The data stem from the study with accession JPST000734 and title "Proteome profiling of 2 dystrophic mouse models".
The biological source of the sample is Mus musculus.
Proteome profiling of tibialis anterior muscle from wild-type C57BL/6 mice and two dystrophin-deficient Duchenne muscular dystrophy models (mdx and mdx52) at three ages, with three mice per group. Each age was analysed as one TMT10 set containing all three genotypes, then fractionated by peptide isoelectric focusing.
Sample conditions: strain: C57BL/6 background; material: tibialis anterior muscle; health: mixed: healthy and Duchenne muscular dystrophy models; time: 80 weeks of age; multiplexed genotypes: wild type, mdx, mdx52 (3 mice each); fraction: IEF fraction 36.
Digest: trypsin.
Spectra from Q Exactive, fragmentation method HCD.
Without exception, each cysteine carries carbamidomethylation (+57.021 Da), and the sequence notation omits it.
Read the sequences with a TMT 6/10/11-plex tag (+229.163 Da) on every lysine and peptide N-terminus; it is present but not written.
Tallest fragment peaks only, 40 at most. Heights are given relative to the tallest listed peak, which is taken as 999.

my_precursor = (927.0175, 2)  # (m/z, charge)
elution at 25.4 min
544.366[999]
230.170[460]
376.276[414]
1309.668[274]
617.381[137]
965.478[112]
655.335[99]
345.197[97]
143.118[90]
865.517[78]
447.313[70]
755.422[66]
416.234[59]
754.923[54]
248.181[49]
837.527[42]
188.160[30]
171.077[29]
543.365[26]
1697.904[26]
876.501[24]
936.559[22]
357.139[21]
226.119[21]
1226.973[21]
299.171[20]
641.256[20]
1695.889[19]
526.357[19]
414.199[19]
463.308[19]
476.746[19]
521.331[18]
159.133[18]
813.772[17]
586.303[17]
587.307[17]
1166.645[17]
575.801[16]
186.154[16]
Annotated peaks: intact tag 230.170 | b1 345.197 | y1 376.276 | y2 447.313 | internal YK 521.331 | y3-H2O 526.357 | y3 544.366 | b7^2+ 655.335 | y9^2+ 754.923 | y9^2+ iso1 755.422 | a3 837.527 | b3 865.517 | b4 936.559 | b7 1309.668
Proposed sequence: DYKAEEDPAK
Match probability: 98%
Could also be: n/a
Calculated mass: 1852.0187 Da
Mass error: +1.0 ppm
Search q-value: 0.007
Order not fixed by the main ion series: Y2-K3, E5-D7